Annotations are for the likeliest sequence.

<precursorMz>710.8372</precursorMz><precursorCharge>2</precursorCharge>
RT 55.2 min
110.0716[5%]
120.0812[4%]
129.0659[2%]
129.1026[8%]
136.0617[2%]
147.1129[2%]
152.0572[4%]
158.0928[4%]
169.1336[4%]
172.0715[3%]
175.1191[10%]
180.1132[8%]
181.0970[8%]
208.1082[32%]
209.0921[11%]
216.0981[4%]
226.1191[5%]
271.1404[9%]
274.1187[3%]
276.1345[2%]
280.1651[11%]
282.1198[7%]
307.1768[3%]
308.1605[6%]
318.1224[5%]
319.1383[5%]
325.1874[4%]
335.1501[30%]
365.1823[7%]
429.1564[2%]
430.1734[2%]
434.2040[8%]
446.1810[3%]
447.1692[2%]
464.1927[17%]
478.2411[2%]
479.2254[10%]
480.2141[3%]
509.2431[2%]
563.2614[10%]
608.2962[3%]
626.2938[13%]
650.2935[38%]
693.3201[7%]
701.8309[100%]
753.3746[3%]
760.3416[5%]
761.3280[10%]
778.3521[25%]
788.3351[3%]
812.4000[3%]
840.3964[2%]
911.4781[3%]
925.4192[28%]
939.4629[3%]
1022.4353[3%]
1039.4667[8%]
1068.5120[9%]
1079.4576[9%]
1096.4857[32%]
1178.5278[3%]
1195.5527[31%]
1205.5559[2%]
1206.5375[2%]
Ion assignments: 701.83 is p-H2O++; 650.29 is y5; 208.11 is b2-H2O; 1096.49 is y9; 1195.55 is y10; 335.15 is y2; 925.42 is y7; 778.35 is y6; 464.19 is y3; 626.29 is b6-NH3; 209.09 is b2-NH3; 563.26 is y4; 175.12 is y1; 761.33 is y6-NH3; 479.23 is b5-NH3; 271.14 is VGN internal; 1079.46 is y9-NH3; 1068.51 is b10-H2O; 1039.47 is y8; 365.18 is b4-NH3; 308.16 is b3-NH3; 760.34 is y6-H2O; 318.12 is y2-NH3; 226.12 is b2; 319.14 is GNF internal; 216.10 is QS internal; 120.08 is immonium F; 158.09 is y1-NH3; 325.19 is b3; 1022.44 is y8-NH3; 1178.53 is y10-NH3; 307.18 is b3-H2O; 939.46 is b9-H2O; 753.37 is b7-H2O; 172.07 is GN internal; 446.18 is y3-H2O; 840.40 is b8-H2O; 478.24 is b5-H2O; 276.13 is FQ internal; 447.17 is y3-NH3
Assignment: QPVGNFQSVEC(cam)R
ID confidence: 0.99
Close rivals: none
Mass error: +2.4 ppm
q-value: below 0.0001
Protein's organism: Helicobacter cinaedi
Precursor neutral mass: 1419.660 Da
Residues the ladder does not order: Q1-P2
Probably mixed in: SGHLNVFGVSM(ox)QK, charge 2, m/z 710.36; its peaks: 147.11 is y1; 282.12 is b3; 509.24 is y4; 812.40 is y7; 911.48 is b9

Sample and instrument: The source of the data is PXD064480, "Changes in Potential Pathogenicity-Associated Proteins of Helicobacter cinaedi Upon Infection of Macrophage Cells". The sample originates from Helicobacter cinaedi CCUG 18818 = ATCC BAA-847. Recorded for this sample: strain: ATCC BAA-847. The protease used was trypsin. Data were collected on Q Exactive HF.